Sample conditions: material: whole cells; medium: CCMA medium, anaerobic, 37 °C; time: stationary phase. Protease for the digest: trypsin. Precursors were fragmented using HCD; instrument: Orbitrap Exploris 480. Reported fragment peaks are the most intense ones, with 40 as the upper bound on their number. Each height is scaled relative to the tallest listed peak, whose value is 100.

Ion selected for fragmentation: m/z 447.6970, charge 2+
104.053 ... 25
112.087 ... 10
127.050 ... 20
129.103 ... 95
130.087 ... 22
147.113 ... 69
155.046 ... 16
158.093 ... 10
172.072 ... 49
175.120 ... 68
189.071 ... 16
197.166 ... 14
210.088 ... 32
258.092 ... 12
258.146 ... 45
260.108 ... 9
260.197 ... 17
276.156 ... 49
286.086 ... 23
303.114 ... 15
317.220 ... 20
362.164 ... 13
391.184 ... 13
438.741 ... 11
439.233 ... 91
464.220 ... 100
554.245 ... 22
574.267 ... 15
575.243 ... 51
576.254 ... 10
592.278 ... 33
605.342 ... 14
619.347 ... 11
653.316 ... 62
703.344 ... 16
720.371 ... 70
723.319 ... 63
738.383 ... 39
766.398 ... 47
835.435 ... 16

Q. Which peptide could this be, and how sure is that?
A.
1. GNMQGMEK - 99%

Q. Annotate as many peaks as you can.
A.
104.05 Imm-M
129.10 y1-H2O
130.09 y1-NH3
147.11 y1
155.05 b2-NH3
172.07 b2
189.07 internal GM
258.15 y2-H2O
260.11 internal MQ
276.16 y2
286.09 b3-NH3
303.11 b3
362.16 y6²⁺
464.22 y4
574.27 y5-H2O
592.28 y5
723.32 y6
Apparently also in the isolation window: KIVYDEK [z=2] - y3 391.18, y4 554.25, b5 619.35, y5 653.32, y6 766.40